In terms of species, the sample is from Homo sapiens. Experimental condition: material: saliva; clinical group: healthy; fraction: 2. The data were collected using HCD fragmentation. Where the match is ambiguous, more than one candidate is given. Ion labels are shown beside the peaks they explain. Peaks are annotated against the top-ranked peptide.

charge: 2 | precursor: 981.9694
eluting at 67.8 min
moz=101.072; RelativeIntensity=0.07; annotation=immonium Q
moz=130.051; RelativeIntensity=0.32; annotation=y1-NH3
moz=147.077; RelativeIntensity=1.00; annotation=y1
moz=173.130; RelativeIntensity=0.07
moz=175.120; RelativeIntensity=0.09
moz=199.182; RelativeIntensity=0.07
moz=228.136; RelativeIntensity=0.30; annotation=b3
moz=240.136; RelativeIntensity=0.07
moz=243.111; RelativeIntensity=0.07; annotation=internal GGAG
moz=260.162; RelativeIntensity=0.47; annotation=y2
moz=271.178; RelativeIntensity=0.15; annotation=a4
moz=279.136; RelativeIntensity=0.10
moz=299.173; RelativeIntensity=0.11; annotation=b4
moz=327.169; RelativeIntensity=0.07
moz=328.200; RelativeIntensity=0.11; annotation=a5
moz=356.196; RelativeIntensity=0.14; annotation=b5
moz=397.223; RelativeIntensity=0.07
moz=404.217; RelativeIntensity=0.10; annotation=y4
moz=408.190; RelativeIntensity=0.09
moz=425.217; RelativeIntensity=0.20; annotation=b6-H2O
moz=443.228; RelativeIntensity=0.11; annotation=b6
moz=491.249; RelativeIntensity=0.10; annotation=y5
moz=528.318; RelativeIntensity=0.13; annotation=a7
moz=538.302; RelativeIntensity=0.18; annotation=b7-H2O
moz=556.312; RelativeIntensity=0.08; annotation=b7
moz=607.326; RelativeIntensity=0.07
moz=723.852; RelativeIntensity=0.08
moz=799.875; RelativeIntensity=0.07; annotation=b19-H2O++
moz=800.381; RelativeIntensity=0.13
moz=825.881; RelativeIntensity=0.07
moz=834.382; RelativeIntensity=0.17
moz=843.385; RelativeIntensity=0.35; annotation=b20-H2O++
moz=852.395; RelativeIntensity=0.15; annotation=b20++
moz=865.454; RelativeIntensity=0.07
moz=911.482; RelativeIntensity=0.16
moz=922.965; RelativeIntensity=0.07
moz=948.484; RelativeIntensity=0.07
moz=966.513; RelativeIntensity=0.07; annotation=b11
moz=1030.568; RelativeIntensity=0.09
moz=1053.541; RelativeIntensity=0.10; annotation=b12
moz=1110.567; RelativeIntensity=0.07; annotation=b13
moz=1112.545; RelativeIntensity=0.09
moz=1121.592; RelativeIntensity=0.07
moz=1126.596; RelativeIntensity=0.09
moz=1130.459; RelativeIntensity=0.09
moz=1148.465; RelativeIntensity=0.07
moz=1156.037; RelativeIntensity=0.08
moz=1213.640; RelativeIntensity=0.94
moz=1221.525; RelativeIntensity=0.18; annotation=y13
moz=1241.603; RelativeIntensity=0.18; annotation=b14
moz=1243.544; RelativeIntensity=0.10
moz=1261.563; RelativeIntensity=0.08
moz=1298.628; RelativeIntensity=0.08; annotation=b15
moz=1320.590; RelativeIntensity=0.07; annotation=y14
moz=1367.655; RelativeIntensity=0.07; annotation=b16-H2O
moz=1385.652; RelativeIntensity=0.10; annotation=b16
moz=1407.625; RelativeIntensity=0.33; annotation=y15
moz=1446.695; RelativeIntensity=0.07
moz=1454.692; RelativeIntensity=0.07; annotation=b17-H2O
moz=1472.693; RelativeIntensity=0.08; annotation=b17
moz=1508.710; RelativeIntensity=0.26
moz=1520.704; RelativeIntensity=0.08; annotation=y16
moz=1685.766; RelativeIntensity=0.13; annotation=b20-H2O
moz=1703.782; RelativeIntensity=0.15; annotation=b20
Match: LGGAGSISVSHSGMGSSSGSIQ
Probability correct: 99%
Not ruled out: -
Elemental formula: C78H131N25O32S
Calculated mass: 1961.9113 Da
Error: +6.6 ppm
Share of listed intensity explained: 63%
Neutral mass: 1961.924 Da